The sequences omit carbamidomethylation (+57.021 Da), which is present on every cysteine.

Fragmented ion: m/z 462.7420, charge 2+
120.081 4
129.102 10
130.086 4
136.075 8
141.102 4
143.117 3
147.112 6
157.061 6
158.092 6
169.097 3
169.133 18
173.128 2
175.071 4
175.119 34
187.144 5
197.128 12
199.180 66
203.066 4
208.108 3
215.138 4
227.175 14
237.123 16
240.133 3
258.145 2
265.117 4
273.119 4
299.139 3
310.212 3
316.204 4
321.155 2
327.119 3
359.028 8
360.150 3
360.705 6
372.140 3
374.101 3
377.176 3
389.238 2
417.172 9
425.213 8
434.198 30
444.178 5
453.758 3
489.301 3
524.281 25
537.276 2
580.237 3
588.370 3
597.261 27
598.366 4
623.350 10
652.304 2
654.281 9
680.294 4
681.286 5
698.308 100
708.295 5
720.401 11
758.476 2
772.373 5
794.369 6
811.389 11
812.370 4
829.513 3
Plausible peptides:
1. LITYGSDR [high, 99%]
PTMs: none; Calculated mass: 923.4712 Da; Mass error: -1.9 ppm; Matched intensity: 65%; Protein match: Propionyl-CoA carboxylase alpha chain, mitochondrial (PCCA, P05165); Position in protein: 452-459; Species: Homo sapiens; Measured neutral mass: 923.469 Da
Ions assigned: immonium Y 136.075; y1-NH3 158.092; SD-CO internal 175.071; y1 175.119; IT-CO internal 187.144; IT-H2O internal 197.128; a2 199.180; SD internal 203.066; IT internal 215.138; b2 227.175; TY-CO internal 237.123; TY internal 265.117; y2-NH3 273.119; b3-H2O 310.212; y3-NH3 360.150; y3 377.176; y4-NH3 417.172; y4 434.198; y5-NH3 580.237; y5 597.261; y6-H2O 680.294; y6-NH3 681.286; y6 698.308; y7-NH3 794.369; y7 811.389

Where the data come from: Sample origin: Homo sapiens. Conditions of this sample: strain: Flp-In 293 T-REx; material: cells; genotype: BirA*-GR3KR SUMOylation-deficient glucocorticoid receptor (K277,293,703R), tetracycline-inducible; treatment: dexamethasone; time: 6 h; extract: Strep-Tactin biotin pull-down. Proteolysis: trypsin. These are HCD spectra acquired on LTQ Orbitrap Elite.